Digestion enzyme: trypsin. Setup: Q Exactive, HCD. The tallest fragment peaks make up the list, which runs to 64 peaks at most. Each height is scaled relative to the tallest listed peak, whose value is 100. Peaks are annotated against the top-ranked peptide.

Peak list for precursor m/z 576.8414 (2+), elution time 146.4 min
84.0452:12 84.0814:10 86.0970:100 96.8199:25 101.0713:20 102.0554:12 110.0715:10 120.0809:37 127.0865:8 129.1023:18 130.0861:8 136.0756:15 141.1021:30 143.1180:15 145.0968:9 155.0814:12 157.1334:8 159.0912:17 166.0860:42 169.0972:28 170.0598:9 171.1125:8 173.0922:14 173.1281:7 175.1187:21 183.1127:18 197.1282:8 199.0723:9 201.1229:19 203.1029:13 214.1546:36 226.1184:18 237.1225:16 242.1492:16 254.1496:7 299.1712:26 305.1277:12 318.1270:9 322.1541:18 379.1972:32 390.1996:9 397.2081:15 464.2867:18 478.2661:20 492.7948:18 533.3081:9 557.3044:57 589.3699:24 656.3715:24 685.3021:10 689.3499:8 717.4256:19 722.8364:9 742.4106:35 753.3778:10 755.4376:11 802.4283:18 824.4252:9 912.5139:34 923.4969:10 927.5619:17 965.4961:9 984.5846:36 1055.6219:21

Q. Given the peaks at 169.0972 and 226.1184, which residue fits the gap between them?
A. The gap equals 57.0212 and corresponds to glycine (G), which has a residue mass of 57.0215.

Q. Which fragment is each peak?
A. 84.0452 immonium Q-17, 86.0970 immonium L/I, 101.0713 immonium Q, 141.1021 a2, 169.0972 b2, 175.1187 y1, 226.1184 b3, 464.2867 y8^2, 492.7948 y9^2, 589.3699 y5, 717.4256 y6, 927.5619 y8, 984.5846 y9, 1055.6219 y10

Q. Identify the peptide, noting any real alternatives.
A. PAGPLQSLTLR
Probability correct: 99%